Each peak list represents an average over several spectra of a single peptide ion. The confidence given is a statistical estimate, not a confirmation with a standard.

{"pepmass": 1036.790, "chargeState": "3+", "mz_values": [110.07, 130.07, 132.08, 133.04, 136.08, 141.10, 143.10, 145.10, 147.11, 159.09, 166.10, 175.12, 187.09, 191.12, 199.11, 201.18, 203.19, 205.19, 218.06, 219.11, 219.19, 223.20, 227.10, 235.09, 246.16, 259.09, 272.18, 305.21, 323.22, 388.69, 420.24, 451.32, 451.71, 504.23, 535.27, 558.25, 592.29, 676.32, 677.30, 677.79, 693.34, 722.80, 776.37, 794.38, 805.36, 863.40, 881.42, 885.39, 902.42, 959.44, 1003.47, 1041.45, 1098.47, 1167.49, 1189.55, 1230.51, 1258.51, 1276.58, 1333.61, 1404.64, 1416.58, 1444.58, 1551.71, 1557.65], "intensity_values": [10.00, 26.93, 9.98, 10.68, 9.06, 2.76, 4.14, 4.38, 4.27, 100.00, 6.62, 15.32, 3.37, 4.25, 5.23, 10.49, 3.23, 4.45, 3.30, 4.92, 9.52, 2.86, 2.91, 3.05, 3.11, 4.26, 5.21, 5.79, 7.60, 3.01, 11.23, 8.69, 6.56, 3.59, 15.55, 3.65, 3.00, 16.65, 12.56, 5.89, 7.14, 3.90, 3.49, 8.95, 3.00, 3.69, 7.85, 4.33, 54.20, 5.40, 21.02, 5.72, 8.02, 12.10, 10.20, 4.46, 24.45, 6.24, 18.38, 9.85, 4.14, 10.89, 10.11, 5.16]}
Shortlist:
#1 [iTRAQ8plex]-DDGTTSC[Carbamidomethyl]GC[Carbamidomethyl]WIFAGSWTPEGNQMAR [99%]
Mods: an iTRAQ 8-plex tag on the N-terminus, carbamidomethylation on C7 and carbamidomethylation on C9; Species: Escherichia coli; Order taken from the database: G20-M23
What each peak is: C(cam) immonium at 133.04, W immonium at 159.09, y(1) at 175.12, internal-FA-CO at 191.12, internal-TP at 199.11, internal-C[Carbamidomethyl]G at 218.06, internal-FA at 219.11, internal-PE at 227.10, y(2) at 246.16, cleaved tag at 305.21, b(1) at 420.24, y(8)²⁺ at 451.71, b(2) at 535.27, b(3) at 592.29, y(6) at 676.32, b(4) at 693.34, y(14)²⁺ at 776.37, b(5) at 794.38, y(7) at 805.36, b(6)-H2O at 863.40, b(6) at 881.42, y(8)-NH3 at 885.39, y(8) at 902.42, y(9) at 1003.47, b(7) at 1041.45, b(8) at 1098.47, y(10) at 1189.55, a(9) at 1230.51, b(9) at 1258.51, y(11) at 1276.58, y(12) at 1333.61, y(13) at 1404.64, a(10) at 1416.58, b(10) at 1444.58, y(14) at 1551.71, b(11) at 1557.65

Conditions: Sample source (organism): Escherichia coli. Fragment ions were generated by HCD.